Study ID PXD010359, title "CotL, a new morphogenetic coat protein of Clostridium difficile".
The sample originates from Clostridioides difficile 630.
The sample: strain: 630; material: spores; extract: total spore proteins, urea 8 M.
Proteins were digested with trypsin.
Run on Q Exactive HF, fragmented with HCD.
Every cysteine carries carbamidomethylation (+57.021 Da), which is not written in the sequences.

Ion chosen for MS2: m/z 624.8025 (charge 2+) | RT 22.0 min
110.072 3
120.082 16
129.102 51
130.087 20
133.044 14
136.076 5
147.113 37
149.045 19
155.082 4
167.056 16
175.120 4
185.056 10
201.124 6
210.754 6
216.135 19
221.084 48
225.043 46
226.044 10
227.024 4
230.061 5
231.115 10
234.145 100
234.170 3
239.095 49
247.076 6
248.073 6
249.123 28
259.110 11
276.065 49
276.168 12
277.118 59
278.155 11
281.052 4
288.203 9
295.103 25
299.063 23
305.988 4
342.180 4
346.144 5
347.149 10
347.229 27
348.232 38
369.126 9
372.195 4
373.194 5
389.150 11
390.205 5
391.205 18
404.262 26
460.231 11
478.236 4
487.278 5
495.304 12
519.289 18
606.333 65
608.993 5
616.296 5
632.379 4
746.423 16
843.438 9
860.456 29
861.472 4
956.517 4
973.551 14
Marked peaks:
147.11 y_1 +K
404.26 y_3 +TR
519.29 y_4 +D
632.38 y_5 +I
746.42 y_6 +N
860.46 y_7 +N
973.55 y_8 +L
487.28 y_8++
276.07 b_2 +CD
389.15 b_3 +L
129.10 y_1-H2O
130.09 y_1-NH3
843.44 y_7-NH3
956.52 y_8-NH3
133.04 a_1
248.07 a_2
616.30 parent-NH3++
342.18 internal-LNN
Candidates, best first:
  CDLNNIDTRK: 0.99
Mods: only the fixed ones
Share of listed intensity explained: 29%
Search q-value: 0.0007
From protein: Trans-homoaconitate synthase (aksA, Q18A29)
Order taken from the database: C1-D2, T8-R9